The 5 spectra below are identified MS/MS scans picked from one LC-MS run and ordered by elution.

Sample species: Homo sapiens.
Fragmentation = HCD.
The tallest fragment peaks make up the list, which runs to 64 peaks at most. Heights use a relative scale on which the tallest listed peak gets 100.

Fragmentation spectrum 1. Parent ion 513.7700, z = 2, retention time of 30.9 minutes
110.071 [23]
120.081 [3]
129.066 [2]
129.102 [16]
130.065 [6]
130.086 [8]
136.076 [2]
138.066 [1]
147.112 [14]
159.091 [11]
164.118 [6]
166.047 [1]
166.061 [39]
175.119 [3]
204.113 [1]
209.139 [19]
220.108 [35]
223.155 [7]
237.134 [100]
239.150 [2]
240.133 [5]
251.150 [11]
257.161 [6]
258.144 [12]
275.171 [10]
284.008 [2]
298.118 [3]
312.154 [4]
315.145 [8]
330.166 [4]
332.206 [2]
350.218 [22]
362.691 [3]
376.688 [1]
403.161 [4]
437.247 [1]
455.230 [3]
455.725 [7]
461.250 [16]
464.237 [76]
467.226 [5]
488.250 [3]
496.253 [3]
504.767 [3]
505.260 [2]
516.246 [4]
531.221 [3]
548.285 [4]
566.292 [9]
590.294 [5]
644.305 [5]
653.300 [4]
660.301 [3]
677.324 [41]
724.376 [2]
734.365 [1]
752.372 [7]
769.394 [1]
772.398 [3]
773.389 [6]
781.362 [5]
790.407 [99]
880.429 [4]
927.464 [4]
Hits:
- VHLSEWQK [0.99]
Precursor mass error: -3.9 ppm
Fragment annotation:
m/z 110.071: immonium H
m/z 129.102: y1-H2O
m/z 130.086: y1-NH3
m/z 147.112: y1
m/z 159.091: immonium W
m/z 209.139: a2
m/z 223.155: internal-HL-CO
m/z 237.134: b2
m/z 251.150: internal-HL
m/z 257.161: y2-H2O
m/z 258.144: y2-NH3
m/z 275.171: y2
m/z 312.154: internal-LSE-H2O
m/z 315.145: internal-WQ
m/z 330.166: internal-LSE
m/z 332.206: b3-H2O
m/z 350.218: b3
m/z 376.688: b6++
m/z 403.161: internal-SEW
m/z 437.247: b4
m/z 455.230: y7-H2O++
m/z 455.725: y7-NH3++
m/z 461.250: y3
m/z 464.237: y7++
m/z 467.226: internal-HLSE
m/z 504.767: parent-H2O++
m/z 505.260: parent-NH3++
m/z 516.246: internal-LSEW
m/z 531.221: internal-SEWQ
m/z 548.285: b5-H2O
m/z 566.292: b5
m/z 590.294: y4
m/z 660.301: y5-NH3
m/z 677.324: y5
m/z 724.376: a6
m/z 734.365: b6-H2O
m/z 752.372: b6
m/z 772.398: y6-H2O
m/z 790.407: y6
m/z 880.429: b7
m/z 927.464: y7

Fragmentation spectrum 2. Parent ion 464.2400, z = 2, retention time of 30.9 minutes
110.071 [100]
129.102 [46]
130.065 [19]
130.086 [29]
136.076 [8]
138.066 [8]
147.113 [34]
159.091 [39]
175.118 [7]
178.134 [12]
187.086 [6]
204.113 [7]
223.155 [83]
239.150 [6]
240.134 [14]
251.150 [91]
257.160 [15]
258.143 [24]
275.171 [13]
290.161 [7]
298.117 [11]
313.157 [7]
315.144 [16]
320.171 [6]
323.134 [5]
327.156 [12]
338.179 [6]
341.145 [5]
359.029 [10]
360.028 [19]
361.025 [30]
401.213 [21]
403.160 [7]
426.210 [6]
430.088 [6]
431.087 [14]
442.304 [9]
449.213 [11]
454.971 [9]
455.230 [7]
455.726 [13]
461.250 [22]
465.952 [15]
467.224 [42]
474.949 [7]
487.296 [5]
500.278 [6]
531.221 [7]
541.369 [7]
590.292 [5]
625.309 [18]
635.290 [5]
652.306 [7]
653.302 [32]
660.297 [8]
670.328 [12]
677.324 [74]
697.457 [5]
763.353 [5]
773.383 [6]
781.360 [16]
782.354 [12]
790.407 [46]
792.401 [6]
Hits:
- HLSEWQK [0.90]
Precursor mass error: +4.8 ppm
Fragment annotation:
m/z 110.071: immonium H
m/z 129.102: y1-H2O
m/z 130.086: y1-NH3
m/z 147.113: y1
m/z 159.091: immonium W
m/z 223.155: a2
m/z 251.150: b2
m/z 257.160: y2-H2O
m/z 258.143: y2-NH3
m/z 275.171: y2
m/z 315.144: internal-WQ
m/z 320.171: b3-H2O
m/z 327.156: b5++
m/z 338.179: b3
m/z 403.160: internal-SEW
m/z 449.213: b4-H2O
m/z 455.230: parent-H2O++
m/z 455.726: parent-NH3++
m/z 461.250: y3
m/z 467.224: b4
m/z 531.221: internal-SEWQ
m/z 590.292: y4
m/z 625.309: a5
m/z 635.290: b5-H2O
m/z 653.302: b5
m/z 660.297: y5-NH3
m/z 677.324: y5
m/z 763.353: b6-H2O
m/z 773.383: y6-NH3
m/z 781.360: b6
m/z 790.407: y6

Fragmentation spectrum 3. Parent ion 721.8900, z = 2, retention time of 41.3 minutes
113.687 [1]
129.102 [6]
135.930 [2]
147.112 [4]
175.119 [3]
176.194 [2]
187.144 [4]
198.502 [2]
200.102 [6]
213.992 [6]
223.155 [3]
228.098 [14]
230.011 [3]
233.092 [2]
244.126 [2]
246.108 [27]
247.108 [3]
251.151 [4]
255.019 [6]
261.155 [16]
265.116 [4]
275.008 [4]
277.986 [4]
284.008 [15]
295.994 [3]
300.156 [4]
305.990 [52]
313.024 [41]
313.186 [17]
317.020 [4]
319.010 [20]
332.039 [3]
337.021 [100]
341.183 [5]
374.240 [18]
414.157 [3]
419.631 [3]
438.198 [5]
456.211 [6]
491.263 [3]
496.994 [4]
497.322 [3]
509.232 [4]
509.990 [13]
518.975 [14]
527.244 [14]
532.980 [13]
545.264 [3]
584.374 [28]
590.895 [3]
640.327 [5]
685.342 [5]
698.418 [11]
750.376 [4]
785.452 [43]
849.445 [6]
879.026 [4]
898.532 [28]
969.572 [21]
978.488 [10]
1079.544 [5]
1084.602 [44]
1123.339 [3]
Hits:
- SGTIDALSNPILNK [0.90]
Precursor mass error: -8.5 ppm
Fragment annotation:
m/z 129.102: y1-H2O
m/z 147.112: y1
m/z 228.098: b3-H2O
m/z 244.126: y2-NH3
m/z 246.108: b3
m/z 261.155: y2
m/z 300.156: internal-IDA
m/z 341.183: b4-H2O
m/z 374.240: y3
m/z 456.211: b5-H2O
m/z 527.244: b6-H2O
m/z 545.264: b6
m/z 584.374: y5
m/z 640.327: b7-H2O
m/z 698.418: y6
m/z 785.452: y7
m/z 898.532: y8
m/z 969.572: y9
m/z 1084.602: y10

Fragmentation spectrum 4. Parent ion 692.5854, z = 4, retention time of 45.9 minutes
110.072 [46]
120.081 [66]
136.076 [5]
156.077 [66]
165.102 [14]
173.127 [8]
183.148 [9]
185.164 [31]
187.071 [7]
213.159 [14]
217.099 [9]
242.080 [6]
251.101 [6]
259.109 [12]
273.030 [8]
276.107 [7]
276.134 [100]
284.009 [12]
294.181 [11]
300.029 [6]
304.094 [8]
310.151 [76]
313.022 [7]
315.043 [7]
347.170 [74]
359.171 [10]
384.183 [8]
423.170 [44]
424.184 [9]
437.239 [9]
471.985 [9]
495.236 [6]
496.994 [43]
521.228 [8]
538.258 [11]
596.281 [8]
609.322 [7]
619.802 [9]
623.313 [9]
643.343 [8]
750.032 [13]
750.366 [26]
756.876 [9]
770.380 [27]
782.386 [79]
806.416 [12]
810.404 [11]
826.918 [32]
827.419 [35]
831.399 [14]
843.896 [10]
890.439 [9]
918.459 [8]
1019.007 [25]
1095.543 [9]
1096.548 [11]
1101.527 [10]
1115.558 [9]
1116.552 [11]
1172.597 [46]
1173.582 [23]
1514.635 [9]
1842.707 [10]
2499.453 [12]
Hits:
- FQM[Oxidation]PPLEEGLEELHASHIPTANPGH [0.99]
Precursor mass error: +1.9 ppm
Fragment annotation:
m/z 110.072: immonium H
m/z 120.081: immonium F
m/z 156.077: y1
m/z 187.071: internal-EG
m/z 259.109: b2-NH3
m/z 276.134: b2
m/z 310.151: y3
m/z 347.170: y7++
m/z 359.171: b3-CH4SO
m/z 423.170: b3
m/z 437.239: internal-PPLE
m/z 495.236: y5
m/z 538.258: internal-PTANPG
m/z 596.281: y6
m/z 619.802: y12++
m/z 750.032: y21+++
m/z 750.366: y21+++ isotope
m/z 782.386: y22+++
m/z 806.416: y8
m/z 831.399: y23+++
m/z 890.439: y17++
m/z 1101.527: y11
m/z 1115.558: y21-H2O++

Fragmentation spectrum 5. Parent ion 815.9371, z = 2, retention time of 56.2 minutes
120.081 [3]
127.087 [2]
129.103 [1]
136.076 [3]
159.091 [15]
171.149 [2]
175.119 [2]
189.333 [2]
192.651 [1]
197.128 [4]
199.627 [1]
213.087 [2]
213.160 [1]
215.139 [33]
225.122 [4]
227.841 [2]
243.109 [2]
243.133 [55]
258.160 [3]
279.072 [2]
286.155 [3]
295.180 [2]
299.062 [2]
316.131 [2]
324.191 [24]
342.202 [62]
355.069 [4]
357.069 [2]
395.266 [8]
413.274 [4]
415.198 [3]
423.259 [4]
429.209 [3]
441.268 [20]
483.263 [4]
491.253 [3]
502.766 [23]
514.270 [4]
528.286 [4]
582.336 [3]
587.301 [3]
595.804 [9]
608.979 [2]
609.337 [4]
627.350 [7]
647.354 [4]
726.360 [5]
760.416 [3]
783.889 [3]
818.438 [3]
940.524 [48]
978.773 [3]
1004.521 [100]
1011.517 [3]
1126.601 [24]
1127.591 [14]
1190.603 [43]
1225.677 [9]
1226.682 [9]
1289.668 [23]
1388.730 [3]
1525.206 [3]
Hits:
- EIVVWPM[Oxidation]LRPDIF [0.99]
Precursor mass error: +0.5 ppm
Fragment annotation:
m/z 120.081: immonium F
m/z 159.091: immonium W
m/z 213.087: internal-PD
m/z 213.160: internal-IV
m/z 215.139: a2
m/z 225.122: b2-H2O
m/z 243.133: b2
m/z 258.160: internal-VW-CO
m/z 286.155: internal-VW
m/z 324.191: b3-H2O
m/z 342.202: b3
m/z 413.274: a4
m/z 423.259: b4-H2O
m/z 441.268: b4
m/z 491.253: y4
m/z 502.766: y8++
m/z 595.804: y9++
m/z 609.337: b5-H2O
m/z 627.350: b5
m/z 647.354: y5
m/z 726.360: internal-PM[Oxidation]LRPD
m/z 940.524: y8-CH4SO
m/z 1004.521: y8
m/z 1126.601: y9-CH4SO
m/z 1190.603: y9
m/z 1225.677: y10-CH4SO
m/z 1226.682: y10-CH4SO isotope
m/z 1289.668: y10
m/z 1388.730: y11